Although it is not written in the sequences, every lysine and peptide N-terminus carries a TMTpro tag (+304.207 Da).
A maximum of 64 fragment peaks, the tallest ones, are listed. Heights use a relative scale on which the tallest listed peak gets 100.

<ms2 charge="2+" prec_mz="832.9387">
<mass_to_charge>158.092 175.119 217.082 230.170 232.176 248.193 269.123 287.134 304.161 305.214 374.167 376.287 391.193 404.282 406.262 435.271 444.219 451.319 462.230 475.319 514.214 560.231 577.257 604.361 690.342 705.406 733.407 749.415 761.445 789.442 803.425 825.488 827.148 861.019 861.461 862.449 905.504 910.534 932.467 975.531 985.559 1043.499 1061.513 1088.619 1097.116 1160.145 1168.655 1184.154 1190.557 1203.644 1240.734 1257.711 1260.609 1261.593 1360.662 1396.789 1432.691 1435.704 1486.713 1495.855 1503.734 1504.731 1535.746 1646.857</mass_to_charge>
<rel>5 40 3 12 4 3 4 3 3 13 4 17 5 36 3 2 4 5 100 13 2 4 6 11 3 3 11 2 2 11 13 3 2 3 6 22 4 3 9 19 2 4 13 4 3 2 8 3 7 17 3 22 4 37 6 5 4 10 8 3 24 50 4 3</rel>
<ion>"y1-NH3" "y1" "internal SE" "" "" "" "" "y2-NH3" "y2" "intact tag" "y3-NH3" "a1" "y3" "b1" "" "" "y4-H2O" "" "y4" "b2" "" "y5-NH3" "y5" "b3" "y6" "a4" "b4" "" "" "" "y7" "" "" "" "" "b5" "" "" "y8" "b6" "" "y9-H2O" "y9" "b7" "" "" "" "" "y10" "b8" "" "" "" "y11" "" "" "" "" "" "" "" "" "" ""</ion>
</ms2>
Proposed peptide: VAEQ(deam)ELLDASER (confidence 99%)
Monoisotopic mass: 1663.8589 Da; Explained intensity: 65%; Bond coverage: 11 of 11; From protein: Myosin-4 (Myh4, Q5SX39); Position in protein: 1705-1716; Neutral mass: 1663.863 Da; Order taken from the database: none

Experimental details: The analysed material came from Mus musculus. Sample conditions: strain: C57BL/6J; genotype: wild type; mixed in run: ages 6, 15, 24 and 30 months. The peptides come from proteins digested with trypsin. Tandem mass spectra were obtained on Orbitrap Fusion Lumos.